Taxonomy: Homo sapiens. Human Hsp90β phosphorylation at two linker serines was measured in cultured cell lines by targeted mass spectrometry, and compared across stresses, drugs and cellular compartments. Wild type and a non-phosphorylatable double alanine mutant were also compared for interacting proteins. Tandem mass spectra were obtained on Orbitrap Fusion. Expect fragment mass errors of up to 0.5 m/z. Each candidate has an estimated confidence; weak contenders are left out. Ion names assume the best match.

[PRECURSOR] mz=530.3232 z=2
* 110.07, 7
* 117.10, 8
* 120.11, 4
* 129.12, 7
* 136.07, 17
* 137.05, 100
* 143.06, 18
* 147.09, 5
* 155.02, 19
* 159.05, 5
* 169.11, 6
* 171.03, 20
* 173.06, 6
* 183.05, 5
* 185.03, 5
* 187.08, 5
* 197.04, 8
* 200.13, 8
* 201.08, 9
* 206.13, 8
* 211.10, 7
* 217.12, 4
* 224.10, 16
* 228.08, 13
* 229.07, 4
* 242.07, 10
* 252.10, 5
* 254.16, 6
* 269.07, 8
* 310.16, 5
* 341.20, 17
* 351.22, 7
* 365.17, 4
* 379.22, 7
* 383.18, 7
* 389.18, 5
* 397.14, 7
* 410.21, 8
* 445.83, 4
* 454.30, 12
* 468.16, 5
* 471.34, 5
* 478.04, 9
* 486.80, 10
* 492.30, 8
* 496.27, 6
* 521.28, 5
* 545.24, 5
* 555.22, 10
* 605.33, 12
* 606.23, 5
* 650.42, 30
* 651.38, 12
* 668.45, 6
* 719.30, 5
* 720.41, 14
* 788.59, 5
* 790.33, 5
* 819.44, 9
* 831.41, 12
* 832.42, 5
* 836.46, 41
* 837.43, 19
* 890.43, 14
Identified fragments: y1 = 155.02, y2 = 254.16, y3 = 341.20, y4 = 454.30, y6 = 650.42, y8 = 836.46, y9^2+ = 486.80, b2 = 224.10, b4 = 410.21, b7 = 719.30, y1-H2O = 137.05, y8-NH3 = 819.44, b2-H2O = 206.13, parent-H2O^2+ = 521.28, y6 M+1 = 651.38, y8 M+1 = 837.43
Interpretation: SK(+8.01)GEPVISVK(+8.01)
Conf.: 99%
Could also be: n/a
PTMs: a heavy SILAC label on K2 and a heavy SILAC label on K10 | Monoisotopic mass: 1058.6307 Da | Intensity explained: 46% | Bonds covered: 7 of 9 | From protein: Scaffold attachment factor B2 (SAFB2, Q14151) | Location: 577-586 | Precursor neutral mass: 1058.632 Da | Order not fixed by the main ion series: G3-E4, P5-V6